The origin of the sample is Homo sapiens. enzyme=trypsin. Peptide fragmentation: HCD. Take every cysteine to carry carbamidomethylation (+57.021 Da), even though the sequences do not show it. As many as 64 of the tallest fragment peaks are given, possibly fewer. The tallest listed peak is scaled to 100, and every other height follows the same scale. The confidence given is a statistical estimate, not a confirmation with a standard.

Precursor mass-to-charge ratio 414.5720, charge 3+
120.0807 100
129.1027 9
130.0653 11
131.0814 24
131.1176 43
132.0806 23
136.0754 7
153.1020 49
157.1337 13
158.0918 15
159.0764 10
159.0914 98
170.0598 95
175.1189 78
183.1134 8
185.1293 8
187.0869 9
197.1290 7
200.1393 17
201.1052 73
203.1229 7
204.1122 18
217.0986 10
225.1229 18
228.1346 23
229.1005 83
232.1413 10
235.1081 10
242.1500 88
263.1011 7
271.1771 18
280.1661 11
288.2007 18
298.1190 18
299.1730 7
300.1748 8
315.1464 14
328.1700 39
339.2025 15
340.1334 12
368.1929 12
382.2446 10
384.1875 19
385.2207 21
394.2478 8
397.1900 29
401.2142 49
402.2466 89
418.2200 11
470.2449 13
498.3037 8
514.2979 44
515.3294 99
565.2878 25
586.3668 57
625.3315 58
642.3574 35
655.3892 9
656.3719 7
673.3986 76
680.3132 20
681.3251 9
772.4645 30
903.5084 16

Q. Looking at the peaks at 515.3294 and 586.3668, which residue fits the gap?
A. A residue mass of 71.0371, that of alanine (A), matches the observed gap of 71.0374.

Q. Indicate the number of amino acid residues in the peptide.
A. Length: 11 residues.

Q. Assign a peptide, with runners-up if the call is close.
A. LQPMVSALNIR [very strong, 99%]

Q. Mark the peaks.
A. 158.0918 is y1-NH3, 175.1189 is y1, 225.1229 is b2-NH3, 242.1500 is b2, 271.1771 is y2-NH3, 288.2007 is y2, 299.1730 is ALN internal, 328.1700 is PMV internal, 339.2025 is b3, 385.2207 is y3-NH3, 402.2466 is y3, 470.2449 is b4, 498.3037 is y4-NH3, 515.3294 is y4, 586.3668 is y5, 655.3892 is y6-H2O, 656.3719 is y6-NH3, 673.3986 is y6, 772.4645 is y7, 903.5084 is y8

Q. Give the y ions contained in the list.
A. y1, y2, y3, y4, y5, y6, y7 and y8.

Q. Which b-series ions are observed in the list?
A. b2, b3 and b4.

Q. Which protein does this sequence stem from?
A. Uromodulin (UMOD, P07911), residues 439 to 449.

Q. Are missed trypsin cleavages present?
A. No missed sites.